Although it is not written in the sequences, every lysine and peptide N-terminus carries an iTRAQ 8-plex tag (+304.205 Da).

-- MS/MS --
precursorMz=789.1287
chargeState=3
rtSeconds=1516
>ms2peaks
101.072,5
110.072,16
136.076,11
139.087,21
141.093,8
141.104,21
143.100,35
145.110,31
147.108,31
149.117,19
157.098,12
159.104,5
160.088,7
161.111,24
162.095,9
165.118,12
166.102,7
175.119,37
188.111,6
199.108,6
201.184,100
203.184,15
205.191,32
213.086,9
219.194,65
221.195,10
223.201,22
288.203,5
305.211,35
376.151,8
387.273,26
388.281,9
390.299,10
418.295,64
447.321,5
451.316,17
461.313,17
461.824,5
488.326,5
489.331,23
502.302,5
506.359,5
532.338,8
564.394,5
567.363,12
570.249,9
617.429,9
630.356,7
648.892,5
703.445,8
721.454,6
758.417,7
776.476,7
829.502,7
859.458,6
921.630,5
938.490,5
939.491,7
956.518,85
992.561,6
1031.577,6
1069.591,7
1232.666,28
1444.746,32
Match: IAKPDYIPTQQDVLR, almost certain, 99%
Formula: C93[13C]14H177N27[15N]2O30
Theoretical neutral mass: 2364.3627 Da
Mass error: +0.7 ppm
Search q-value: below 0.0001
Precursor neutral mass: 2364.364 Da
Peak assignments: y1 (175.119) | y2 (288.203) | y3 (387.273) | y4 (502.302) | y5 (630.356) | y6 (758.417) | y7 (859.458) | y8 (956.518) | y9 (1069.591) | y10 (1232.666) | y12 (1444.746) | b1 (418.295) | b2 (489.331) | b3 (921.630) | b3^2 (461.313) | b5^2 (567.363) | b6^2 (648.892) | y8-H2O (938.490) | y8-NH3 (939.491) | a1 (390.299) | int. PDY (376.151) | int. PTQQD (570.249) | Q immonium (101.072) | Y immonium (136.076) | tag ion (305.211)

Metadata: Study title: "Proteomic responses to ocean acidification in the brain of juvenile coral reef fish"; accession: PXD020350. The sample comes from Acanthochromis polyacanthus. Recorded for this sample: material: whole brain; time: juvenile, 5 weeks old; extract: protein, tryptic peptides, SCX fractionated; mixed channels: control and elevated CO2 (short-term, long-term, inter-generational) for sensitive and tolerant parental phenotypes. For digestion, trypsin was used. Spectrometer: Q Exactive HF.